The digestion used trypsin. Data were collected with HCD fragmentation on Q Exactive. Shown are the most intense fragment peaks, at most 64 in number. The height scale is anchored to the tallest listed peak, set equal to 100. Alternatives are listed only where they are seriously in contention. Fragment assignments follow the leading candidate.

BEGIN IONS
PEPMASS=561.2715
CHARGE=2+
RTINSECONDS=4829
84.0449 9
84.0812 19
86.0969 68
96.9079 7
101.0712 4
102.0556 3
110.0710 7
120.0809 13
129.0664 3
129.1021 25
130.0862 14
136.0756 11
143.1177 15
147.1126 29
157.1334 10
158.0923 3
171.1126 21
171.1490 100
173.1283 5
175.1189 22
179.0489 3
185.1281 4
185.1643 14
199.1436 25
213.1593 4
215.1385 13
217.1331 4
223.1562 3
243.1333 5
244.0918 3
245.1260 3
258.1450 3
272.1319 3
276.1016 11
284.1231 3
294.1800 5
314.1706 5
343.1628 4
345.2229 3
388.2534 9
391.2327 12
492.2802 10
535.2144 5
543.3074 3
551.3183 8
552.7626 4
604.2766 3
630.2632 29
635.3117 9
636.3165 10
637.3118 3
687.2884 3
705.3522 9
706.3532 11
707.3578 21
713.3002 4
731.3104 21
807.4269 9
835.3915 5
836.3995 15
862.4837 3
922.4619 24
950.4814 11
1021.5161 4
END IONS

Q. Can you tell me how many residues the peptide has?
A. Residues: 9.

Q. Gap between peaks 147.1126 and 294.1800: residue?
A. Here the gap is 147.0674, a match for phenylalanine (F) with its residue mass of 147.0684.

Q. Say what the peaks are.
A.
* 84.0812 = K-NH3 immonium
* 120.0809 = F immonium
* 129.1021 = y1-H2O
* 130.0862 = y1-NH3
* 147.1126 = y1
* 272.1319 = b2
* 294.1800 = y2
* 391.2327 = y3
* 492.2802 = y4
* 552.7626 = precursor-NH3(2+)
* 630.2632 = b5
* 713.3002 = b6-H2O
* 731.3104 = b6

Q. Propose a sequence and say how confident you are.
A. RDWGDTPFK (prob. 0.99)

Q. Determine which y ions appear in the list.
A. y1, y2, y3 and y4.

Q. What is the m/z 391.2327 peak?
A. Peak at m/z 391.2327, assigned y3: the last 3 residues (PFK), charge 1+.

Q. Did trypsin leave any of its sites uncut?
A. Missed after R1; count 1.

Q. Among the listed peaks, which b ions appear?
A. b2, b5 and b6.